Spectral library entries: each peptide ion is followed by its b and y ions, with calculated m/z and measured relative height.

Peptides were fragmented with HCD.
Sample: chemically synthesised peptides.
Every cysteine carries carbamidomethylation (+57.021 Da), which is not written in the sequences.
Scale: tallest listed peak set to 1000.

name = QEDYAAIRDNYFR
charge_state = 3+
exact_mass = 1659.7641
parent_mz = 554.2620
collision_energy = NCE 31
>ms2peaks
	702.3387 1000 y11²⁺
	644.8253 770 y10²⁺
	563.2936 690 y9²⁺
	766.8600 450 y12²⁺
	527.7751 400 y8²⁺
	492.2565 120 y7²⁺
	175.1190 100 y1
	599.2936 90 y4
	258.1085 80 b2
	435.7145 70 y6²⁺
	373.1354 60 b3
	322.1874 20 y2
	485.2507 20 y3
	714.3206 20 y5
	536.1987 10 b4

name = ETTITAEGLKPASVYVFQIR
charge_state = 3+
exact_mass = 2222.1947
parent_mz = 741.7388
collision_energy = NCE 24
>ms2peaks
	889.9936 1000 y16²⁺
	839.4698 450 y15²⁺
	803.9512 300 y14²⁺
	825.4617 300 y6
	563.3300 280 y4
	997.0595 260 y18²⁺
	739.4299 250 y13²⁺
	662.3984 210 y5
	590.3297 180 y10²⁺
	1179.6521 180 y10
	946.5356 160 y17²⁺
	654.3771 130 y11²⁺
	332.1452 90 b3
	231.0975 80 b2
	413.2345 60 y6²⁺
	416.2616 50 y3
	445.2293 50 b4
	1011.5622 50 y8
	924.5302 40 y7
	175.1190 30 y1
	288.2030 30 y2
	546.2770 30 b5
	710.9192 30 y12²⁺
	331.7029 20 y5²⁺
	617.3141 20 b6
	746.3567 20 b7
	916.4622 20 b9
	1082.5994 20 y9
	1398.7474 20 b14
	699.8774 10 b14²⁺
	803.3781 10 b8
	1044.5571 10 b10

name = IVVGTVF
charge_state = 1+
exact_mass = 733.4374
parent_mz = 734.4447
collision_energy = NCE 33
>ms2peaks
	213.1598 1000 b2
	265.1547 340 y2
	470.2973 300 b5
	312.2282 200 b3
	369.2496 160 b4
	522.2922 90 y5
	166.0863 60 y1
	569.3657 60 b6

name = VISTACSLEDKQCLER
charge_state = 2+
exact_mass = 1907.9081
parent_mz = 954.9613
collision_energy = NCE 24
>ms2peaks
	848.8851 1000 y14²⁺
	833.4298 290 y6
	805.3691 280 y13²⁺
	1077.4994 260 y8
	1277.6155 230 y10
	1437.6461 230 y11
	948.4567 200 y7
	905.4271 170 y15²⁺
	719.3392 150 b7
	705.3348 140 y5
	175.1190 130 y1
	754.8452 130 y12²⁺
	1076.4928 130 b10
	1696.7629 120 y14
	577.2762 110 y4
	213.1598 90 b2
	1190.5834 90 y9
	1508.6832 90 y12
	1734.8037 40 b15
	472.2766 30 b5
	961.4659 30 b9
	300.1918 20 b3
	304.1616 20 y2
	417.2456 20 y3
	632.3073 20 b6
	803.3842 20 b14²⁺

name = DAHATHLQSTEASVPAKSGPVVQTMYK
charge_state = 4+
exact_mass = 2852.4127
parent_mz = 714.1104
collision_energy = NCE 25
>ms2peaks
	703.3790 1000 y13²⁺
	596.2731 312 b11²⁺
	631.7916 312 b12²⁺
	796.4293 312 y15²⁺
	437.7119 250 b8²⁺
	675.3077 250 b13²⁺
	831.9478 250 y16²⁺
	990.5090 250 y19²⁺
	896.4691 188 y17²⁺
	1109.5659 188 y10
	324.1302 125 b3
	633.2739 125 b6
	752.9133 125 y14²⁺
	844.1038 125 y24³⁺
	946.9930 125 y18²⁺
	965.5125 125 y8
	1022.5339 125 y9
	310.1761 62 y2
	481.2279 62 b9²⁺
	724.8419 62 b14²⁺
	746.3580 62 b7
	1054.5382 62 y20²⁺

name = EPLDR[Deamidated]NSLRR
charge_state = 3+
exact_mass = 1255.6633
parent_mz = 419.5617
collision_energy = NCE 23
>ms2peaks
	459.2492 1000 y7²⁺
	515.7913 880 y8²⁺
	323.1932 400 y5²⁺
	401.7357 370 y6²⁺
	266.1717 60 y4²⁺
	175.1190 30 y1
	564.3176 30 y9²⁺

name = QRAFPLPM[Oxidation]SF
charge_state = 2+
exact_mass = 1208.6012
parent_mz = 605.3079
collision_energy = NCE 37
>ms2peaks
	713.4093 1000 b6
	503.2725 320 b4
	497.2065 260 y4
	166.0863 180 y1
	253.1183 130 y2
	300.6663 100 b5²⁺
	600.3253 90 b5
	285.1670 70 b2
	356.2041 60 b3
	400.1537 60 y3
	957.4975 40 b8
	357.2083 30 b6²⁺
	405.7347 30 b7²⁺
	810.4621 10 b7

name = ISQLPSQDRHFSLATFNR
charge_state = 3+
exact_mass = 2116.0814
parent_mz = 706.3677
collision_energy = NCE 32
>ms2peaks
	838.4186 1000 y14²⁺
	894.9606 170 y15²⁺
	1002.5059 150 y17²⁺
	329.1819 110 b3
	624.8334 80 y10²⁺
	958.9899 80 y16²⁺
	808.4312 50 y7
	789.8922 40 y13²⁺
	175.1190 30 y1
	201.1234 30 b2
	442.2660 30 b4
	608.3151 30 y5
	537.2780 20 y4
	682.3469 20 y11²⁺
	721.3992 20 y6
	746.3762 20 y12²⁺
	955.4996 20 y8
	1092.5585 20 y9

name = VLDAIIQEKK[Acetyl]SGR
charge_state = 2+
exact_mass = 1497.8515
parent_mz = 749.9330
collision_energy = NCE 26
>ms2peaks
	987.5582 1000 y8
	874.4741 770 y7
	643.8568 620 y11²⁺
	399.2238 600 b4
	512.3079 450 b5
	586.3433 440 y10²⁺
	1286.7063 300 y11
	746.4155 290 y6
	1100.6422 240 y9
	328.1867 230 b3
	700.3988 230 y12²⁺
	489.2780 200 y4
	494.2827 200 y8²⁺
	617.3729 200 y5
	213.1598 170 b2
	550.8248 160 y9²⁺
	319.1725 140 y3
	1180.6936 100 b10
	625.3920 90 b6
	1171.6793 80 y10
	882.4931 40 b8
	1267.7256 30 b11
	175.1190 20 y1
	232.1404 20 y2

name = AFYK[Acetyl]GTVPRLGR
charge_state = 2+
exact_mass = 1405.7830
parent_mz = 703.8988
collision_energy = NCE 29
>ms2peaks
	594.8460 1000 y10²⁺
	598.3784 380 y5
	513.3143 370 y9²⁺
	855.5159 370 y8
	175.1190 350 y1
	1232.6786 350 b11
	219.1128 290 b2
	668.3802 290 y11²⁺
	552.2817 150 b4
	428.2616 130 y8²⁺
	1025.6215 130 y9
	345.2245 110 y3
	1188.6848 110 y10
	798.4944 100 y7
	382.1761 80 b3
	232.1404 60 y2

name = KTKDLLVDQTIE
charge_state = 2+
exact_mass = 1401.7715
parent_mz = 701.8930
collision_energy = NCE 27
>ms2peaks
	571.8244 1000 b10²⁺
	798.5084 1000 b7
	261.1445 771 y2
	628.3665 688 b11²⁺
	1142.6416 625 b10
	699.4399 500 b6
	913.5353 500 b8
	148.0604 479 y1
	1041.5939 375 b9
	586.3559 229 b5
	521.3006 167 b9²⁺
	362.1922 146 y3
	490.2508 146 y4
	605.2777 125 y5
	358.2449 104 b3
	457.2713 104 b8²⁺
	473.2718 104 b4
	704.3461 104 y6
	230.1499 83 b2
	930.5142 83 y8